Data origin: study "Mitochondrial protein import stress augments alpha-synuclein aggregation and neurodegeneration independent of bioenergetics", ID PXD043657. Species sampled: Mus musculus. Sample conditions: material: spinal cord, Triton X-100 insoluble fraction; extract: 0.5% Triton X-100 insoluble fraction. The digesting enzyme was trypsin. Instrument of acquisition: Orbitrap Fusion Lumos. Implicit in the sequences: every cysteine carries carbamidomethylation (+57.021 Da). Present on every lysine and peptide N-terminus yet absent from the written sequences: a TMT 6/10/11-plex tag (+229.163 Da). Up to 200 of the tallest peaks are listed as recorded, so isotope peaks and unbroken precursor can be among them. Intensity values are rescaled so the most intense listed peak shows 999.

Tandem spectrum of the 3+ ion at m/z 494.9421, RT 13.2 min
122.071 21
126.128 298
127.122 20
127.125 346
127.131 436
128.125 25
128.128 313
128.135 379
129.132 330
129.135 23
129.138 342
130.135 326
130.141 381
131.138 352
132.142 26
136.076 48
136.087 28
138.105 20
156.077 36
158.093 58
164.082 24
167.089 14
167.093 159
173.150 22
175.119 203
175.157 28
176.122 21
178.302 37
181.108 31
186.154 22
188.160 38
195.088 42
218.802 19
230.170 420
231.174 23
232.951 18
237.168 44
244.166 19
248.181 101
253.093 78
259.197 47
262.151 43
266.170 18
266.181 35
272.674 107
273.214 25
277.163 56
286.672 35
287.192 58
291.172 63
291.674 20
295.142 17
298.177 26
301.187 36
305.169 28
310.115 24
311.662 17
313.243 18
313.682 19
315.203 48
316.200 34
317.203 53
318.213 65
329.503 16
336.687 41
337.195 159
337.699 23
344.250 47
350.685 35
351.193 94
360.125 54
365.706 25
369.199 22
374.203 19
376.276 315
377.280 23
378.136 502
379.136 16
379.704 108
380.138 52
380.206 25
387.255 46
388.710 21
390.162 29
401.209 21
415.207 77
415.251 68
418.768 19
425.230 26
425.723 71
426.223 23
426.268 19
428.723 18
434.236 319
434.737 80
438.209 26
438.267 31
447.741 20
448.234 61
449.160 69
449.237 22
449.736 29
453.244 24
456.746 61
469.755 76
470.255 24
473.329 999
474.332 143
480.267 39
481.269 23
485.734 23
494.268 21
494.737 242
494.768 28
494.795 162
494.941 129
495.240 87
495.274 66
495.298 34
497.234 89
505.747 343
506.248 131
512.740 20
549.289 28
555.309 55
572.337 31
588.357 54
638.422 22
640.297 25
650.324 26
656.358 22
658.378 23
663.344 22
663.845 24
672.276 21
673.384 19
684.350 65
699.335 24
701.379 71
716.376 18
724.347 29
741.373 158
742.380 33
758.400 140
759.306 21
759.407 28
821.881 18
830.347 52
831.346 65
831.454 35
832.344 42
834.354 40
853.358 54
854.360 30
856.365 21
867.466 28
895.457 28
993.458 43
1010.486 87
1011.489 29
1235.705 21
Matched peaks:
* 126.128 = tag reporter
* 127.122 = tag reporter
* 127.125 = tag reporter
* 127.131 = tag reporter
* 128.125 = tag reporter
* 128.128 = tag reporter
* 128.135 = tag reporter
* 129.132 = tag reporter
* 129.135 = tag reporter
* 129.138 = tag reporter
* 130.135 = tag reporter
* 130.141 = tag reporter
* 131.138 = tag reporter
* 132.142 = tag reporter 13C
* 230.170 = intact tag
* 231.174 = intact tag 13C
* 237.168 = y_2²⁺
* 286.672 = b_3²⁺
* 310.115 = internal-GHD
* 351.193 = b_4²⁺
* 376.276 = y_1
* 377.280 = y_1 13C
* 379.704 = b_5²⁺
* 380.206 = b_5²⁺ 13C
* 426.268 = b_2-NH3
* 448.234 = b_6²⁺
* 473.329 = y_2
* 474.332 = y_2 13C
* 494.941 = parent³⁺
* 495.274 = parent³⁺ 13C
* 497.234 = b_7-NH3²⁺
* 505.747 = b_7²⁺
* 506.248 = b_7²⁺ 13C
* 555.309 = b_3-NH3
* 572.337 = b_3
* 588.357 = y_3
* 673.384 = a_4
* 684.350 = b_4-NH3
* 701.379 = b_4
* 741.373 = b_5-NH3
* 742.380 = b_5-NH3 13C
* 758.400 = b_5
* 759.407 = b_5 13C
* 867.466 = a_6
* 895.457 = b_6
* 993.458 = b_7-NH3
* 1010.486 = b_7
* 1011.489 = b_7 13C
Proposed peptides:
1. RGEEGHDPK | 0.99
Elemental formula: C57[13C]8H105N17[15N]2O20
Monoisotopic mass: 1481.7992 Da
Explained intensity: 58%
Cleavages seen: 6 of 8
Species: Mus musculus
Precursor neutral mass: 1481.804 Da
Order not fixed by the main ion series: R1-E3